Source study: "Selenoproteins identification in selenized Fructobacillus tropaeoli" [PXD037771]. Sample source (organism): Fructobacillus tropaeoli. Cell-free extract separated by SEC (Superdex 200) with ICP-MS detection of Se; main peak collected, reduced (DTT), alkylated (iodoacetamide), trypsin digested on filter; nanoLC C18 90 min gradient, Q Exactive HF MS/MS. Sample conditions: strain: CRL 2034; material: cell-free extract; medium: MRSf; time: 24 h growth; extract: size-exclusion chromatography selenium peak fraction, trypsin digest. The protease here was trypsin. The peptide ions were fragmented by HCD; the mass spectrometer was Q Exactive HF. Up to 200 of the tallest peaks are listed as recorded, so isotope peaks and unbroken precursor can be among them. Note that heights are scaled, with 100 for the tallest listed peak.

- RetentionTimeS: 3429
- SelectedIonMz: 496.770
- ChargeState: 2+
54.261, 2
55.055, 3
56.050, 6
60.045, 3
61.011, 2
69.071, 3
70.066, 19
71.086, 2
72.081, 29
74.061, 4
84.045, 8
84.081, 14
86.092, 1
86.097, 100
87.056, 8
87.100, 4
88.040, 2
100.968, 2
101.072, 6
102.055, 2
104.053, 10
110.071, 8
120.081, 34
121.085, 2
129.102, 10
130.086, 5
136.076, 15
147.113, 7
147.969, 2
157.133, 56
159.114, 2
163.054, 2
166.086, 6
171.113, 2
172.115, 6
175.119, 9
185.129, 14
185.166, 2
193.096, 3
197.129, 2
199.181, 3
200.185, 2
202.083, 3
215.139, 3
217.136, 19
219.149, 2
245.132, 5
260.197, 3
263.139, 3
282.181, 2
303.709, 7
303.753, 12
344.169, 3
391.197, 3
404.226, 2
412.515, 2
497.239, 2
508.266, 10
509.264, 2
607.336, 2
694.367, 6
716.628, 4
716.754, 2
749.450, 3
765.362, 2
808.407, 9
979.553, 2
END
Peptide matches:
1. AINSVFWR [99%]
Modified residues: none
Molecular formula: C47H69N13O11
Monoisotopic mass: 991.5240 Da
Bonds covered: 5 of 7
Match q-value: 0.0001
Observed mass: 991.525 Da
Order not fixed by the main ion series: A1-I2, F6-W7
Peak labels:
| m/z | ion |
|---|---|
| 175.119 | y_1 |
| 508.266 | y_3 |
| 607.336 | y_4 |
| 694.367 | y_5 |
| 808.407 | y_6 |
| 185.129 | b_2 |
| 344.169 | y_2-NH3 |
| 157.133 | a_2 |
| 202.083 | int(NS) |
| 60.045 | imm(S) |
| 72.081 | imm(V) |
| 86.097 | imm(L/I) |
| 87.056 | imm(N) |
| 120.081 | imm(F) |
| 87.100 | imm(L/I) 13C |
| 121.085 | imm(F) 13C |
| 509.264 | y_3 13C |